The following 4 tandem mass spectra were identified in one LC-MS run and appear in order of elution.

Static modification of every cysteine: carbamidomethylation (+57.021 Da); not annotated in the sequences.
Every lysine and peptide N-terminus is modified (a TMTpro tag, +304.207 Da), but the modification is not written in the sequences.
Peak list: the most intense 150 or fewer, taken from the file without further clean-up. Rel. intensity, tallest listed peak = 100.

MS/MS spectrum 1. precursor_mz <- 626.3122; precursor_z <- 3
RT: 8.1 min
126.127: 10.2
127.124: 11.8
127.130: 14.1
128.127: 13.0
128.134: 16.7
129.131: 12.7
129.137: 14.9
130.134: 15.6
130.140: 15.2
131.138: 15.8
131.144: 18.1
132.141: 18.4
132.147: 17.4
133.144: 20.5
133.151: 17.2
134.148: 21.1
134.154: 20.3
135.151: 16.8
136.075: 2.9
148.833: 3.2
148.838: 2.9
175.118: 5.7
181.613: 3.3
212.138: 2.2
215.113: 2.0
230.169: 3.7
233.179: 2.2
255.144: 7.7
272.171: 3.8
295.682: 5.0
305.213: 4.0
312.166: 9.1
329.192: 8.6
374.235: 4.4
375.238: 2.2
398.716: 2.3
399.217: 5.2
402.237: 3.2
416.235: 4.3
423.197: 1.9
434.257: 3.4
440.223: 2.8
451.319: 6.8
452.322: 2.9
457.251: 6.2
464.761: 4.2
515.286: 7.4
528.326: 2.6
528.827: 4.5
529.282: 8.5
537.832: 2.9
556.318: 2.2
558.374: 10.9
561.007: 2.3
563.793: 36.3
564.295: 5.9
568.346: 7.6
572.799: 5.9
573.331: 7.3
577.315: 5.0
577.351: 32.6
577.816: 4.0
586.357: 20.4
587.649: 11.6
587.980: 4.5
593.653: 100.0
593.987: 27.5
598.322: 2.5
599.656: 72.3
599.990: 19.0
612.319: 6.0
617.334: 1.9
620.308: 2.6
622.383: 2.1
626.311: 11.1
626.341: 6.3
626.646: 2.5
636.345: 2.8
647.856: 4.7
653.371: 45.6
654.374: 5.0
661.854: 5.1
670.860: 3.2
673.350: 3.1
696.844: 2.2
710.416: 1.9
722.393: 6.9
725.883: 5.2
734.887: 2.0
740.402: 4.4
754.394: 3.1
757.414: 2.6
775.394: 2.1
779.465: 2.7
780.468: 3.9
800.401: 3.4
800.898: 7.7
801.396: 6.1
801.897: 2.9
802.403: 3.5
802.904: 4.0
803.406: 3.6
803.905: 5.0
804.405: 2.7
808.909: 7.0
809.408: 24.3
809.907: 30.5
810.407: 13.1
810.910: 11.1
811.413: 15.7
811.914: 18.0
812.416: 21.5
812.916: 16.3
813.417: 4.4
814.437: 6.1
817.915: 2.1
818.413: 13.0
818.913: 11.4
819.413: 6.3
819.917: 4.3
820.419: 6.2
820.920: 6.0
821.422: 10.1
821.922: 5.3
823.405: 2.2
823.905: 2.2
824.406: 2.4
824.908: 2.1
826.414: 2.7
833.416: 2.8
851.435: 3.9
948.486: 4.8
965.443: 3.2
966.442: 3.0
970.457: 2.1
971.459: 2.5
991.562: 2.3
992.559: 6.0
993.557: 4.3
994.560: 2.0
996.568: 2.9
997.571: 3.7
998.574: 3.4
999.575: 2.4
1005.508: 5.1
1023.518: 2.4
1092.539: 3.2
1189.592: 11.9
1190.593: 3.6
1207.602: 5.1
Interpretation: ERPSGPES[+79.9663]PVQGPR (prob. 99%)
Modifications: phosphorylation on S8
Ions assigned: 126.127: tag reporter, 127.124: tag reporter, 127.130: tag reporter, 128.127: tag reporter, 128.134: tag reporter, 129.131: tag reporter, 129.137: tag reporter, 130.134: tag reporter, 130.140: tag reporter, 131.138: tag reporter, 131.144: tag reporter, 132.141: tag reporter, 132.147: tag reporter, 133.144: tag reporter, 133.151: tag reporter, 134.148: tag reporter, 134.154: tag reporter, 135.151: tag reporter, 175.118: y1, 255.144: y2-NH3, 272.171: y2, 295.682: b2^2, 305.213: cleaved tag, 312.166: y3-NH3, 329.192: y3, 416.235: b5^2, 434.257: b1, 440.223: y4-NH3, 457.251: y4, 464.761: b6^2, 529.282: b7^2, 556.318: y5, 563.793: b8-H3PO4^2, 564.295: b8-H3PO4^2+i, 573.331: b2-NH3, 593.653: p-H3PO4^3, 593.987: p-H3PO4^3+i, 612.319: b9-H3PO4^2, 620.308: p-H2O^3, 626.311: p^3, 626.646: p^3+i, 636.345: y6-NH3, 653.371: y6, 654.374: y6+i, 661.854: b10-H3PO4^2, 673.350: y13-H3PO4^2, 722.393: y7-H3PO4, 725.883: b11-H3PO4^2, 754.394: b12-H3PO4^2, 757.414: b4-NH3, 814.437: b5-NH3, 851.435: y8-H3PO4, 948.486: y9-H3PO4, 1005.508: y10-H3PO4, 1092.539: y11-H3PO4, 1189.592: y12-H3PO4, 1190.593: y12-H3PO4+i

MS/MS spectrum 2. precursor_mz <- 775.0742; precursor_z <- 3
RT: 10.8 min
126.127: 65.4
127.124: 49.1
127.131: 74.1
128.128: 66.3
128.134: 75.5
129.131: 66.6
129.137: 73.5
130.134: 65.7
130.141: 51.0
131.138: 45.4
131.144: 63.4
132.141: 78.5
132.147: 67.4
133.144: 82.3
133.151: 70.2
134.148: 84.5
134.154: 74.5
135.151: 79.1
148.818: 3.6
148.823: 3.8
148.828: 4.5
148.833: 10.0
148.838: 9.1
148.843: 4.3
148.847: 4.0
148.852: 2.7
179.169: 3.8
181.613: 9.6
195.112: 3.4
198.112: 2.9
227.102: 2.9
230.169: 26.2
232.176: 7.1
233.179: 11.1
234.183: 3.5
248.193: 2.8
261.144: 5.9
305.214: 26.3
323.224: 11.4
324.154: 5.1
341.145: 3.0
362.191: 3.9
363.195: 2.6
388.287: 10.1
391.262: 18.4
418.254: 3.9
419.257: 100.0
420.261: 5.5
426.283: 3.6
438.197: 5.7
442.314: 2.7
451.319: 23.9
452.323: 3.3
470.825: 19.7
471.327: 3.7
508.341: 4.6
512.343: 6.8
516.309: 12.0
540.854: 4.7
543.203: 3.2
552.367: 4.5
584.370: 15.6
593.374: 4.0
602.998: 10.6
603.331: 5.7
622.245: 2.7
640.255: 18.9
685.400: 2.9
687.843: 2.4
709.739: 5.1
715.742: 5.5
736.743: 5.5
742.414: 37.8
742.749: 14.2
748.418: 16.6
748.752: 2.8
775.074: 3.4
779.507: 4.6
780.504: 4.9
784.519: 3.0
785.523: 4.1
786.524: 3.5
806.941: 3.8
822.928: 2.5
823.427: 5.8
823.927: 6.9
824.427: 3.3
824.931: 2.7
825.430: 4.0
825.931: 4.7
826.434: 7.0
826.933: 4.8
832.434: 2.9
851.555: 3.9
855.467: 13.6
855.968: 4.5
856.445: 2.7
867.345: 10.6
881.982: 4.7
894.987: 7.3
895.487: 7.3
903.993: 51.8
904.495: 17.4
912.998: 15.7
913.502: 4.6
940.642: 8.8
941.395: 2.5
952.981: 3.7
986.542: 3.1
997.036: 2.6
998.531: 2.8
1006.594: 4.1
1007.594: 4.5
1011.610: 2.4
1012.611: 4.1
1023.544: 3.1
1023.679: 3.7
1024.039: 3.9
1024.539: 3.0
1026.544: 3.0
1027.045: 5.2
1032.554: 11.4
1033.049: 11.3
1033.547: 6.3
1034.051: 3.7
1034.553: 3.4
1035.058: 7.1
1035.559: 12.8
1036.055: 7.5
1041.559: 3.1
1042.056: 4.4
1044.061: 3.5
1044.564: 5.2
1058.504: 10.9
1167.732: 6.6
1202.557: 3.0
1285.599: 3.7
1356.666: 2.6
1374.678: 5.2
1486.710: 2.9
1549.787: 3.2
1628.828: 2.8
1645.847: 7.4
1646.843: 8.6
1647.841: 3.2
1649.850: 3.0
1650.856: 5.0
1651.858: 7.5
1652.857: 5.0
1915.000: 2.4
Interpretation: NPPENSDSGT[+79.9663]GKK (prob. 99%)
Modifications: phosphorylation on T10
Ions assigned: 126.127: tag reporter, 127.124: tag reporter, 127.131: tag reporter, 128.128: tag reporter, 128.134: tag reporter, 129.131: tag reporter, 129.137: tag reporter, 130.134: tag reporter, 130.141: tag reporter, 131.138: tag reporter, 131.144: tag reporter, 132.141: tag reporter, 132.147: tag reporter, 133.144: tag reporter, 133.151: tag reporter, 134.148: tag reporter, 134.154: tag reporter, 135.151: tag reporter, 195.112: internal-PP, 227.102: internal-PE, 305.214: cleaved tag, 324.154: internal-PPE, 341.145: internal-PEN, 391.262: a1, 419.257: b1, 420.261: b1+i, 438.197: internal-PPEN, 442.314: y2^2, 451.319: y1, 452.323: y1+i, 470.825: y3^2, 471.327: y3^2+i, 512.343: y4-H3PO4^2, 516.309: b2, 540.854: y5-H3PO4^2, 543.203: internal-PENSD, 584.370: y6-H3PO4^2, 640.255: internal-PPENSD, 685.400: y8-H3PO4^2, 775.074: p^3, 806.941: y10-H3PO4^2, 855.467: y11-H3PO4^2, 855.968: y11-H3PO4^2+i, 856.445: b5, 903.993: y12-H3PO4^2, 904.495: y12-H3PO4^2+i, 940.642: y3, 952.981: y12^2, 1023.679: y4-H3PO4, 1058.504: b7, 1167.732: y6-H3PO4, 1202.557: b9, 1285.599: b10-H3PO4

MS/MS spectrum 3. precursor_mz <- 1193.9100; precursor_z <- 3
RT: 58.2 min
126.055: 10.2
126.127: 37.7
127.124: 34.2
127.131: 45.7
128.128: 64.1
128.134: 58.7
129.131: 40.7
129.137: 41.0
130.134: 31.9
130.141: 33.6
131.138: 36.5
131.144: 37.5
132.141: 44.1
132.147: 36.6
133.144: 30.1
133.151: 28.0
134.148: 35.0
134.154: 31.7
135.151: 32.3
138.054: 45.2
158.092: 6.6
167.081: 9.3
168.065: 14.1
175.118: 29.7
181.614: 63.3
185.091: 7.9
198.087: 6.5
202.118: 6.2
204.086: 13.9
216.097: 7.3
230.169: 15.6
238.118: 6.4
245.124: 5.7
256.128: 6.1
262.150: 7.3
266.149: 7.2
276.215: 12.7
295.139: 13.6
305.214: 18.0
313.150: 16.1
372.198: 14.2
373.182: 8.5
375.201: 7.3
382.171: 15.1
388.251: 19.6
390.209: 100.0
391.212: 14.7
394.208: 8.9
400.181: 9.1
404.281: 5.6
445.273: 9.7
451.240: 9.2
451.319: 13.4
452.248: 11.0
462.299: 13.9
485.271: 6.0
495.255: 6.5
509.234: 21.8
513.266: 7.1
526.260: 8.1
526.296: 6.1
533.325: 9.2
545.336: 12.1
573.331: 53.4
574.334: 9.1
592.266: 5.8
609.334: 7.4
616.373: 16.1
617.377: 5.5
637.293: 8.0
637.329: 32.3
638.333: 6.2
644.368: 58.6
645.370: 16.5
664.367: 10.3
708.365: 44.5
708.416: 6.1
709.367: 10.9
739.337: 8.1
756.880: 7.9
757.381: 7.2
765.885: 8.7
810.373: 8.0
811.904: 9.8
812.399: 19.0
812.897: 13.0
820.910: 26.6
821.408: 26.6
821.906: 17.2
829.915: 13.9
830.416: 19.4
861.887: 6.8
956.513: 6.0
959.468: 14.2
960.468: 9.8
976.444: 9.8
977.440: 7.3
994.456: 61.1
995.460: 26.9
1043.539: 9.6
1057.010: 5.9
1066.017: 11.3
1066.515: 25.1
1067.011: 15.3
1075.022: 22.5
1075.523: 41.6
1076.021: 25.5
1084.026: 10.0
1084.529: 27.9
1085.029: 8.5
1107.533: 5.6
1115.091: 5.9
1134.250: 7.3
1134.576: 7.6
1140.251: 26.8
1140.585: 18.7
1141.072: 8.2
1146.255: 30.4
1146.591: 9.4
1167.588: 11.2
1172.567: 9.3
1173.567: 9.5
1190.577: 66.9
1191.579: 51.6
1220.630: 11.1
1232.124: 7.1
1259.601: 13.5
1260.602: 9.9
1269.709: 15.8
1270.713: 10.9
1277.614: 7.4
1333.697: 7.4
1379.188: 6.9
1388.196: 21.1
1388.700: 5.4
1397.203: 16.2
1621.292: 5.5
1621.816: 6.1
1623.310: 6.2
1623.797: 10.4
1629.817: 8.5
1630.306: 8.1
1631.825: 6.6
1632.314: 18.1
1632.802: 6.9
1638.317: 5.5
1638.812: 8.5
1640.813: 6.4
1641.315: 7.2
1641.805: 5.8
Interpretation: M[+15.9949]GQAPSQSLLPPAQDQPRS[+79.9663]PVPSAFSDQSR (prob. 98%)
Modifications: oxidation on M1 and phosphorylation on S19
Ions assigned: 126.127: tag reporter, 127.124: tag reporter, 127.131: tag reporter, 128.128: tag reporter, 128.134: tag reporter, 129.131: tag reporter, 129.137: tag reporter, 130.134: tag reporter, 130.141: tag reporter, 131.138: tag reporter, 131.144: tag reporter, 132.141: tag reporter, 132.147: tag reporter, 133.144: tag reporter, 133.151: tag reporter, 134.148: tag reporter, 134.154: tag reporter, 135.151: tag reporter, 158.092: y1-NH3, 175.118: y1, 238.118: internal-APS-H2O, 245.124: y2-NH3, 256.128: internal-APS, 262.150: y2, 266.149: internal-PPA, 295.139: internal-PSQ-H2O, 305.214: cleaved tag, 313.150: internal-PSQ, 372.198: y3-H2O, 373.182: y3-NH3, 390.209: y3, 391.212: y3+i, 394.208: internal-PPAQ, 400.181: internal-PSQS, 445.273: b2-CH4SO, 452.248: b1, 509.234: internal-PPAQD, 513.266: internal-PSQSL, 573.331: b3-CH4SO, 574.334: b3-CH4SO+i, 592.266: y5, 609.334: a3, 637.293: internal-PPAQDQ, 637.329: b3, 638.333: b3+i, 644.368: b4-CH4SO, 645.370: b4-CH4SO+i, 708.365: b4, 709.367: b4+i, 739.337: y6, 756.880: y14-H3PO4^2, 757.381: y14-H3PO4^2+i, 810.373: y7, 820.910: y15-H3PO4^2, 821.408: y15-H3PO4^2+i, 821.906: y15-H3PO4^2+2i, 956.513: b7-CH4SO, 976.444: y9-H2O, 977.440: y9-H2O+i, 994.456: y9, 995.460: y9+i, 1043.539: b8-CH4SO, 1075.022: y20-H3PO4^2, 1075.523: y10-H2O, 1107.533: b8, 1172.567: y11-H2O, 1173.567: y11-H2O+i, 1190.577: y11, 1191.579: y11+i, 1220.630: b9, 1259.601: y12-H3PO4, 1260.602: y12-H3PO4+i, 1269.709: b10-CH4SO, 1270.713: b10-CH4SO+i, 1333.697: b10, 1640.813: y15-H3PO4, 1641.805: y15-H3PO4+i

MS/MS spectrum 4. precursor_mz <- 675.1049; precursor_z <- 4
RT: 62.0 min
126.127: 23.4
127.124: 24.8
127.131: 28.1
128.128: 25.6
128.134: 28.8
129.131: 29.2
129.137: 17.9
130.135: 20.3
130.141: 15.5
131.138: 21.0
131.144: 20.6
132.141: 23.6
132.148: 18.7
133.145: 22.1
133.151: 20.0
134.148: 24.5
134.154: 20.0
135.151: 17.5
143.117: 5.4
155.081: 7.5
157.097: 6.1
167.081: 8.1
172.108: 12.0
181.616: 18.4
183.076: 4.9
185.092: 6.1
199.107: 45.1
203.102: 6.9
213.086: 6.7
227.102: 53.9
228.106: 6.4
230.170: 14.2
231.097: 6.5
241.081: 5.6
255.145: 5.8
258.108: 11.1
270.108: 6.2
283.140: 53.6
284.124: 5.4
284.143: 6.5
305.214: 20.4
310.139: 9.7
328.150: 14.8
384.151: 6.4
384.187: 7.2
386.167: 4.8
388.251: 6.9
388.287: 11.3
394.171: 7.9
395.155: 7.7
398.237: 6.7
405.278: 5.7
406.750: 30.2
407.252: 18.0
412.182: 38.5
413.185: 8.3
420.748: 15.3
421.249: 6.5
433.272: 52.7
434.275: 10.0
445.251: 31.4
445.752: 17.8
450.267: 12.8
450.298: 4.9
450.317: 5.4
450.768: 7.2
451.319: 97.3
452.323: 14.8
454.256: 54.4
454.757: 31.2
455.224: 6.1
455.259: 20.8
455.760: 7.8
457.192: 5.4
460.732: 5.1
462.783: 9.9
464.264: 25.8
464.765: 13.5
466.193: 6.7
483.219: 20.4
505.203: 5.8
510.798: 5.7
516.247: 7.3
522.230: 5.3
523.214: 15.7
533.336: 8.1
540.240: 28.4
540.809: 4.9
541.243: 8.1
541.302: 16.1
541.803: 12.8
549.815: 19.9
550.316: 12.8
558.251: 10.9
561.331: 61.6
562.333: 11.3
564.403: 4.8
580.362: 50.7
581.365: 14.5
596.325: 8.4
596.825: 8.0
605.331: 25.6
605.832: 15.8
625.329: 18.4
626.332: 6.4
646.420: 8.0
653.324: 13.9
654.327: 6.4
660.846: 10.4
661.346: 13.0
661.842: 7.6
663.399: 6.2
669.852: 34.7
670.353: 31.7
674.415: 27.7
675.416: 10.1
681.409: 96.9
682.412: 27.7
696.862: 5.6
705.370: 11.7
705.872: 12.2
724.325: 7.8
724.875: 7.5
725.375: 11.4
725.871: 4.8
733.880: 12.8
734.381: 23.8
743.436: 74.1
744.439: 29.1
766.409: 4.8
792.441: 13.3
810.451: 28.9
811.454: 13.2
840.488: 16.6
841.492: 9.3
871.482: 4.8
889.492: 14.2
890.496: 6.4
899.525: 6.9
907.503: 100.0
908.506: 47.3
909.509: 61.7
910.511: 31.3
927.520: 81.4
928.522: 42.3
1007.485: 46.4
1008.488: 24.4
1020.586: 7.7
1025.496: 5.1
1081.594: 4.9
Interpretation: QQLS[+79.9663]PSPGQEAGILPETEK (prob. 99%)
Modifications: phosphorylation on S4
Ions assigned: 126.127: tag reporter, 127.124: tag reporter, 127.131: tag reporter, 128.128: tag reporter, 128.134: tag reporter, 129.131: tag reporter, 129.137: tag reporter, 130.135: tag reporter, 130.141: tag reporter, 131.138: tag reporter, 131.144: tag reporter, 132.141: tag reporter, 132.148: tag reporter, 133.145: tag reporter, 133.151: tag reporter, 134.148: tag reporter, 134.154: tag reporter, 135.151: tag reporter, 155.081: internal-PG, 157.097: internal-PS-CO, 167.081: internal-PS-H2O, 185.092: internal-PS, 199.107: internal-PE-CO, 203.102: internal-ET-CO, 213.086: internal-ET-H2O, 227.102: internal-PE, 228.106: internal-PE+i, 231.097: internal-ET, 258.108: internal-QE, 283.140: internal-PGQ, 284.143: internal-PGQ+i, 305.214: cleaved tag, 310.139: internal-PET-H2O, 328.150: internal-PET, 386.167: internal-GQEA, 405.278: a1, 412.182: internal-PGQE, 413.185: internal-PGQE+i, 433.272: b1, 434.275: b1+i, 445.251: y5-H2O^2, 445.752: y5-H2O^2+i, 451.319: y1, 452.323: y1+i, 454.256: y5^2, 454.757: y5^2+i, 455.259: y5^2+2i, 455.760: y5^2+3i, 457.192: internal-PETE, 483.219: internal-PGQEA, 510.798: y6^2, 533.336: a2, 540.240: internal-PGQEAG, 541.243: internal-PGQEAG+i, 561.331: b2, 562.333: b2+i, 580.362: y2, 581.365: y2+i, 646.420: a3, 663.399: y3-H2O, 681.409: y3, 682.412: y3+i, 743.436: b4-H3PO4, 744.439: b4-H3PO4+i, 792.441: y4-H2O, 810.451: y4, 811.454: y4+i, 840.488: b5-H3PO4, 841.492: b5-H3PO4+i, 889.492: y5-H2O, 890.496: y5-H2O+i, 907.503: y5, 908.506: y5+i, 927.520: b6-H3PO4, 928.522: b6-H3PO4+i, 1007.485: b6-H2O, 1008.488: b6-H2O+i, 1020.586: y6, 1025.496: b6, 1081.594: b8-H3PO4

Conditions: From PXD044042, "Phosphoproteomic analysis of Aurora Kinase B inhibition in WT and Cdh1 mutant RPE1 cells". Derived from Homo sapiens. Urea lysis, reduction/alkylation, LysC/trypsin digestion, TMT16 labelling, pooling, Fe-NTA phosphopeptide enrichment, StageTip desalting; hrMS2 on Orbitrap Eclipse (flow-through fractionated by basic reverse phase for RTS-SPS-MS3). Experimental condition: strain: RPE1; material: cells; tmt mix: wild type and Cdh1 mutant, barasertib and untreated. Enzyme: trypsin. The peptide ions were fragmented by HCD; the mass spectrometer was Orbitrap Eclipse.